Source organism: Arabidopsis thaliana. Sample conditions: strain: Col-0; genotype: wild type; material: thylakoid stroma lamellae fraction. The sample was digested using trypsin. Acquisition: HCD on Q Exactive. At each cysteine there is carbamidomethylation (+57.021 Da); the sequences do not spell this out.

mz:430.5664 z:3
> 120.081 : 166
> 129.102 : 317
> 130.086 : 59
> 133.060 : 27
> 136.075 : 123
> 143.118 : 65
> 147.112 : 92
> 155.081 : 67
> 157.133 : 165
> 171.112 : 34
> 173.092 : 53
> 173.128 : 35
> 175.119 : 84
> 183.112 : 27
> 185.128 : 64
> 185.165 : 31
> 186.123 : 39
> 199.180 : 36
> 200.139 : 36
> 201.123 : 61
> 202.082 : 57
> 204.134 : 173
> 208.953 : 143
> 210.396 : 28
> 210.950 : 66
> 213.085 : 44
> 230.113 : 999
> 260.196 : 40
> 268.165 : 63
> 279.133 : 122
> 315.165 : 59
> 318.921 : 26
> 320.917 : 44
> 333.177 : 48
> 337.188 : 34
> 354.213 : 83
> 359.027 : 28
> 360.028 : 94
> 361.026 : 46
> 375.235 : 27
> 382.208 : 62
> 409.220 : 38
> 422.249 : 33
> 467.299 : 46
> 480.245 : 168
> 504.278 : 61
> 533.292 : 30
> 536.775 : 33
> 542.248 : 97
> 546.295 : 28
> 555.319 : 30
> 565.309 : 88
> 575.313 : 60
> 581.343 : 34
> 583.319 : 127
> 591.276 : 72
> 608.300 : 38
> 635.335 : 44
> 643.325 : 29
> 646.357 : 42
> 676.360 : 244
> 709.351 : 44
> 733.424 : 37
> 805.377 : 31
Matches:
  KAPGLNTQFEGK | confident
Elemental formula: C57H92N16O18 | Monoisotopic mass: 1288.6776 Da | Precursor mass error: -0.1 ppm | Cleavages seen: 9 of 11 | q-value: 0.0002 | Observed mass: 1288.677 Da
Peaks accounted for: 129.102 (y1-H2O); 204.134 (y2); 480.245 (y4); 120.081 (imm. F); 147.112 (y1); 354.213 (b4); 591.276 (y5-NH3); 268.165 (int PGL); 382.208 (int PGLN); 130.086 (y1-NH3); 315.165 (y3-H2O); 333.177 (y3); 467.299 (b5); 709.351 (y6); 186.123 (y2-H2O); 608.300 (y5); 200.139 (b2); 337.188 (b4-NH3); 581.343 (b6); 536.775 (y10-H2O++); 805.377 (y7-H2O); 183.112 (b2-NH3)